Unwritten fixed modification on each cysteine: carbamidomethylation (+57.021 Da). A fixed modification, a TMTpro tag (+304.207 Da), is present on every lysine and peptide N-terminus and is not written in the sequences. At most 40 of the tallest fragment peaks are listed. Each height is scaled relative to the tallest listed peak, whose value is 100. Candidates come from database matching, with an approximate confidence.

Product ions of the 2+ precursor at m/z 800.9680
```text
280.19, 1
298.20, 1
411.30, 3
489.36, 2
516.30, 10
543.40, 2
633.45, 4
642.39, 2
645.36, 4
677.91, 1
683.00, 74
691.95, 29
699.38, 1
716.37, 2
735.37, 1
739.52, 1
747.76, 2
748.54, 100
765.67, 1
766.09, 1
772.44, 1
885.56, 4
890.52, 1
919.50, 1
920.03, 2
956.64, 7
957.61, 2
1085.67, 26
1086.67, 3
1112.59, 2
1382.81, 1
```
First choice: LAPWLAEPTVIS - confident, 99%
Modified residues: only the fixed ones
Formula: C70[13C]7H122N14[15N]2O20
Error: +1.1 ppm
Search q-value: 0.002
From protein: Phosphoserine aminotransferase (serC, A0A291QAX7)
Residues: 113-124
Organism: Streptomyces formicae
Precursor neutral mass: 1599.921 Da
Peptide ends: one end was not made by the enzyme
Explained peaks: b7+ (1085.67) | y5+ (516.30) | b6+ (956.64) | y6+ (645.36) | b5+ (885.56) | b7+ isotope (1086.67) | b2+ (489.36) | b6+ isotope (957.61) | b4+ (772.44) | b10+ (1382.81)

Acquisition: Taxon: Streptomyces formicae. Experimental condition: material: whole-cell biomass; medium: SFM agar; time: 5 days growth. The proteins had been digested by trypsin. The mass spectrometer used was Orbitrap Eclipse, with CID as the fragmentation method. Fragment masses are of low resolution, good to about 0.5 m/z.